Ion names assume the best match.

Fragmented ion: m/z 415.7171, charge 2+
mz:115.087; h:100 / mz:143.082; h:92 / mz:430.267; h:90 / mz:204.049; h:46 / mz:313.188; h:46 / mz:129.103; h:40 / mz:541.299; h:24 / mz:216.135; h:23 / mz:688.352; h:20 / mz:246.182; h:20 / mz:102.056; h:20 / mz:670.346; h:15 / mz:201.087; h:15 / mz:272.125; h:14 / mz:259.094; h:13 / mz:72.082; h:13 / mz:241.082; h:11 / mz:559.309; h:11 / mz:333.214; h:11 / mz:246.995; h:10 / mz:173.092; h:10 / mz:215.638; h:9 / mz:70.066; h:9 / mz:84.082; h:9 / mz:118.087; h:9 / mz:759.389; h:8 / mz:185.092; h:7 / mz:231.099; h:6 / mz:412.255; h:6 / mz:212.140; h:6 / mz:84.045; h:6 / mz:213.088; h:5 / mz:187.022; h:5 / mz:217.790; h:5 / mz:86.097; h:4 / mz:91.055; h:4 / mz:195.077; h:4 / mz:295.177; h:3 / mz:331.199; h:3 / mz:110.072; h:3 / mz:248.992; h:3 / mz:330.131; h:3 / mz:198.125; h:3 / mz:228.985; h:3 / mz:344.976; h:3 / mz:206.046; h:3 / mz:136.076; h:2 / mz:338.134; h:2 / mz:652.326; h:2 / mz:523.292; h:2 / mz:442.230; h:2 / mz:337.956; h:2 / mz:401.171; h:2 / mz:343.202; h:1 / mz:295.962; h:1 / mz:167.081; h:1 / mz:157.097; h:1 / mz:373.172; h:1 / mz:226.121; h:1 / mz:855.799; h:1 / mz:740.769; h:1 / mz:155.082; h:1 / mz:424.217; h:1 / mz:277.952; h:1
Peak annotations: [(118.087, "y(1)+"), (246.182, "y(2)+"), (333.214, "y(3)+"), (430.267, "y(4)+"), (215.638, "y(4)++"), (559.309, "y(5)+"), (688.352, "y(6)+"), (759.389, "y(7)+"), (143.082, "b(2)+"), (272.125, "b(3)+"), (401.171, "b(4)+"), (412.255, "y(4)-H2O+"), (541.299, "y(5)-H2O+"), (670.346, "y(6)-H2O+"), (115.087, "a(2)+"), (373.172, "a(4)+"), (157.097, "internal-PS-CO"), (167.081, "internal-PS-H2O"), (173.092, "internal-AE-CO"), (185.092, "internal-PS"), (198.125, "internal-SK-H2O"), (201.087, "internal-AE"), (216.135, "internal-SK"), (231.099, "internal-EE-CO"), (241.082, "internal-EE-H2O"), (259.094, "internal-EE"), (295.177, "internal-PSK-H2O"), (313.188, "internal-PSK"), (330.131, "internal-AEE"), (442.230, "internal-EPSK"), (70.066, "Imm-P"), (72.082, "Imm-V"), (84.045, "Imm-E-H2O"), (84.082, "Imm-K-NH3"), (102.056, "Imm-E")]
Top candidate: AAEEPSKV (prob. 99%)
Mods: none | Error: +1.8 ppm | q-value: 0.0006 | Protein: Myristoylated alanine-rich C-kinase substrate (MARCKS, P29966) | Protein positions: 257-264 | Protein's organism: Homo sapiens | Neutral mass: 829.420 Da | Order not fixed by the main ion series: none

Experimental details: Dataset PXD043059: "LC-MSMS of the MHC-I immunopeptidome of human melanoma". The sample was prepared from Homo sapiens. Recorded for this sample: extract: MHC class I immunoprecipitated peptides. Digestion protocol: none (no protease). Tandem mass spectra were obtained on orbitrap.